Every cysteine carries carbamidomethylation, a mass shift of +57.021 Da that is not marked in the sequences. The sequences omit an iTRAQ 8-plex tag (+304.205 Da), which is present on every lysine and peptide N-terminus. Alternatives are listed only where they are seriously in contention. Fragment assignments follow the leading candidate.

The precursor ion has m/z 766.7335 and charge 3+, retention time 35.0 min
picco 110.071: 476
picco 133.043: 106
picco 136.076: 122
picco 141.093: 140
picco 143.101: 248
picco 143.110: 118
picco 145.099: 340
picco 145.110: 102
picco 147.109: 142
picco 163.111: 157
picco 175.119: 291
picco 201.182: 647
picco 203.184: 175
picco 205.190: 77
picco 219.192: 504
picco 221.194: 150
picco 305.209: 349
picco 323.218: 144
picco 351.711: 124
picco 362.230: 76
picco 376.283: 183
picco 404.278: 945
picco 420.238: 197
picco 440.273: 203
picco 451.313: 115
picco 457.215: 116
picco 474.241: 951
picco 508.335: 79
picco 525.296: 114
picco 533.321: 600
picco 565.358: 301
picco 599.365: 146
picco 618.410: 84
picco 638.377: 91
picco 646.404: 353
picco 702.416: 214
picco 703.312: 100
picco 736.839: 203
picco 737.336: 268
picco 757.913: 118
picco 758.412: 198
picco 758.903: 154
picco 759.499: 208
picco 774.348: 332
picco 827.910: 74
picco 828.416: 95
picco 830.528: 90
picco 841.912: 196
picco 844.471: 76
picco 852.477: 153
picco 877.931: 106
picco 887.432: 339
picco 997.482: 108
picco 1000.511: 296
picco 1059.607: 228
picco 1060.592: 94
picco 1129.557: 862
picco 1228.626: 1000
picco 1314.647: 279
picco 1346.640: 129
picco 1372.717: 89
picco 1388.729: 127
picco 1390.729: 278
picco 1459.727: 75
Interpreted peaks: y1 +K = 451.313 | y2 +G = 508.335 | y3 +G = 565.358 | y4 +H = 702.416 | y4^2 = 351.711 | y5^2 +H = 420.238 | b1 +G = 362.230 | b2 +Y = 525.296 | b3 +I = 638.377 | b5 +VD = 852.477 | b9 = 1346.640 | b10 +L = 1459.727 | imm. H = 110.071 | imm. Y = 136.076 | intact tag = 305.209
Possible identities: {"GYIVDYESDLHHGGK": "highly likely"}
Modified residues: only the fixed ones
Precursor error: -5.0 ppm
Share of listed intensity explained: 17%
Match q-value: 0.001
Precursor neutral mass: 2297.179 Da
Likely co-fragmented peptide: VEIIANDQGNR (2+), giving y1 = 175.119 | y4 = 474.241 | b2 = 533.321 | b3 = 646.404 | y6 = 703.312 | y7 = 774.348 | b5 = 830.528 | y8 = 887.432 | y9 = 1000.511 | y10 = 1129.557

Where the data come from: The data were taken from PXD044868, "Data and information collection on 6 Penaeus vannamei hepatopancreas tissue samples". Sample: Penaeus vannamei. Conditions of this sample: material: hepatopancreas; treatment: white spot syndrome virus infection; time: 12 h post infection. Proteolytic enzyme: trypsin. The spectra were recorded on Q Exactive HF.